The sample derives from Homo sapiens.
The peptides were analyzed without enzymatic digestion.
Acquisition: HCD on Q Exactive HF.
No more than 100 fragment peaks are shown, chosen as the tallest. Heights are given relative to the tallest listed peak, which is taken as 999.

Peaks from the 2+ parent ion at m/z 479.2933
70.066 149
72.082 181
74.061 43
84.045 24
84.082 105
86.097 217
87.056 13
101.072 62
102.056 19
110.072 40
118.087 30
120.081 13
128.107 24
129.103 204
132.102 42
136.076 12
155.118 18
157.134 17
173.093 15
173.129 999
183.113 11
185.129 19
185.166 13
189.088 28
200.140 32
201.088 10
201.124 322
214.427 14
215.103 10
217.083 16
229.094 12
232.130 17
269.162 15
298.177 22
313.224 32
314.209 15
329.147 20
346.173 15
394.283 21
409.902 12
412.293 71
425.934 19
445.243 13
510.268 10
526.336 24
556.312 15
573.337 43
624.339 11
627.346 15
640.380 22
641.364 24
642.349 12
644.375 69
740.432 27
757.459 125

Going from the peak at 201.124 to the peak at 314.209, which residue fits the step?
The residue mass of leucine or isoleucine (L/I) is 113.084, which matches the gap of 113.085.

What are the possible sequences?
1. TVIAKVNNV, 99%

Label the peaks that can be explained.
173.13 a(2); 201.12 b(2); 86.10 imm L/I; 72.08 imm V; 757.46 y(7); 84.08 imm K-NH3; 412.29 internal VIAK; 644.38 y(6); 573.34 y(5); 74.06 a(1); 313.22 internal IAK; 200.14 internal AK; 118.09 y(1); 740.43 y(7)-NH3; 329.15 y(3)-NH3; 185.13 internal IA; 232.13 y(2); 157.13 internal IA-CO; 346.17 y(3); 314.21 b(3); 627.35 y(6)-NH3; 556.31 y(5)-NH3; 87.06 imm N; 445.24 y(4); 229.09 internal NN; 183.11 b(2)-H2O; 215.10 y(2)-NH3

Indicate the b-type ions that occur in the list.
b2 and b3.